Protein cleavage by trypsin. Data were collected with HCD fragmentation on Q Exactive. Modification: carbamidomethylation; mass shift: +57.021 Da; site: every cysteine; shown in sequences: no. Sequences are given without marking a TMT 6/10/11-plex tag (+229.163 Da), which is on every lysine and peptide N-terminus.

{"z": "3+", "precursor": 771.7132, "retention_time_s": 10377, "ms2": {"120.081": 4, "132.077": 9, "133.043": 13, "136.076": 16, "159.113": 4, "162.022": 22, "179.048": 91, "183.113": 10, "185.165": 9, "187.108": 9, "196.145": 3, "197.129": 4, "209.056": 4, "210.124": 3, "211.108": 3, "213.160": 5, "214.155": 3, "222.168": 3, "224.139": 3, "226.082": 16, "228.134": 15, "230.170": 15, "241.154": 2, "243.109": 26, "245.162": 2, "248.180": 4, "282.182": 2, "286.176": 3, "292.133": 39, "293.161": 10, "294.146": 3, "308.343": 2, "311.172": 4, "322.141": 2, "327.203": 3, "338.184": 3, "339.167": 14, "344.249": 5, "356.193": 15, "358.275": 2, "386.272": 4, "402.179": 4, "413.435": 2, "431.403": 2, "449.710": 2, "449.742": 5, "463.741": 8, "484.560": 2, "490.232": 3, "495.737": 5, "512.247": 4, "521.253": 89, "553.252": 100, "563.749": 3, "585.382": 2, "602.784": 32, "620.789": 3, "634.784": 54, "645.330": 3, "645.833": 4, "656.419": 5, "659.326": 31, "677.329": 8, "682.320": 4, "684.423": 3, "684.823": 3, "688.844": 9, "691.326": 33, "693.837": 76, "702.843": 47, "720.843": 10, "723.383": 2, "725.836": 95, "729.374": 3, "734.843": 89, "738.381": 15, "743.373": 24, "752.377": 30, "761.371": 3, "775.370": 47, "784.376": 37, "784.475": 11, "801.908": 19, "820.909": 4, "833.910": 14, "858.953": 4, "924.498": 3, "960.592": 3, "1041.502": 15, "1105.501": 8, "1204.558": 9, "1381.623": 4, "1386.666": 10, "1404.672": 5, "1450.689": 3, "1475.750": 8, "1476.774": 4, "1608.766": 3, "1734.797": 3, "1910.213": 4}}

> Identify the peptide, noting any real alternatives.
RM[+15.9949]PCAEDYLSVVLNQLC, probability 0.85; else RMP[+15.9949]CAEDYLSVVLNQLC, probability 0.15

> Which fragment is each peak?
y1 +C: 179.048
y2 +L: 292.133
b1 +R: 386.272
b6²⁺: 495.737
b7 +D: 1105.501
b7²⁺: 553.252
b8²⁺ +Y: 634.784
b9²⁺ +L: 691.326
b10²⁺ +S: 734.843
b11²⁺ +V: 784.376
b12²⁺ +V: 833.910
y3-H2O: 402.179
b7-CH4SO: 1041.502
b8-CH4SO: 1204.558
b9-H2O²⁺: 682.320
b10-CH4SO: 1404.672
b10-H2O²⁺: 725.836
b11-H2O²⁺: 775.370
a1: 358.275
SV-CO internal: 159.113
VL-CO internal: 185.165
SV internal: 187.108
VL internal: 213.160
LN internal: 228.134
NQ internal: 243.109
SVV internal: 286.176
VLN internal: 327.203
LNQ internal: 356.193
imm(C(cam)): 133.043
imm(Y): 136.076
whole tag: 230.170

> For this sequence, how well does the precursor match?
Against the calculated m/z of 771.7128, the error is +0.5 ppm.